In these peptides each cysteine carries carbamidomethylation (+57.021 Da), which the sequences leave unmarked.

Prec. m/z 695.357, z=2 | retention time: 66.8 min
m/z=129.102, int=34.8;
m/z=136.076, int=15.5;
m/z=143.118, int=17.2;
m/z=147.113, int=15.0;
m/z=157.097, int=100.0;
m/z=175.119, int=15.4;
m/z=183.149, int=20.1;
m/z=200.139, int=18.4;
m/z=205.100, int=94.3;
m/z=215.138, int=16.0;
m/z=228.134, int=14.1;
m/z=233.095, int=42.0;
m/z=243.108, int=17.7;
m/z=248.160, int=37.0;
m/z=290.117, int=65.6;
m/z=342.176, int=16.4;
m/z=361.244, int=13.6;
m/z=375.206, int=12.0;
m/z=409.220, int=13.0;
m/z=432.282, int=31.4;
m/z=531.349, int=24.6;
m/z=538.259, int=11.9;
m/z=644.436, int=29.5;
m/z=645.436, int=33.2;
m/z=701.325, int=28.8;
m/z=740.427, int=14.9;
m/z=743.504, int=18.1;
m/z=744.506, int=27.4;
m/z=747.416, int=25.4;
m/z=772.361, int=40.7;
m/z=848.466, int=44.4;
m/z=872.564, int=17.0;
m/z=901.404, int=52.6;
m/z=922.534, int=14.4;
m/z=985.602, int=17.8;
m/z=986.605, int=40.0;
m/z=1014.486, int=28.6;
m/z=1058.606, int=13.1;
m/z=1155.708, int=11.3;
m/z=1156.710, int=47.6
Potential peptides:
1. EDSPITGALSLMR (90%)
Mods: none
Calculated monoisotopic mass: 1388.6970 Da
Neutral mass: 1388.699 Da
Residues whose order the peaks leave open: E1-S3, P4-I5, G7-M12
Assignments: 175.12 (y1); 747.42 (y7); 848.47 (y8); 1058.61 (y10)
Probably co-isolated: TMGLNQVIVAITK [z=2] - 147.11 (y1); 233.10 (b2); 248.16 (y2); 290.12 (b3); 361.24 (y3); 432.28 (y4); 531.35 (y5); 644.44 (y6); 743.50 (y7); 985.60 (y9); 1155.71 (y11)

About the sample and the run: Proteins were digested with trypsin. The instrument in this experiment was Orbitrap Exploris 480; ions were fragmented by HCD.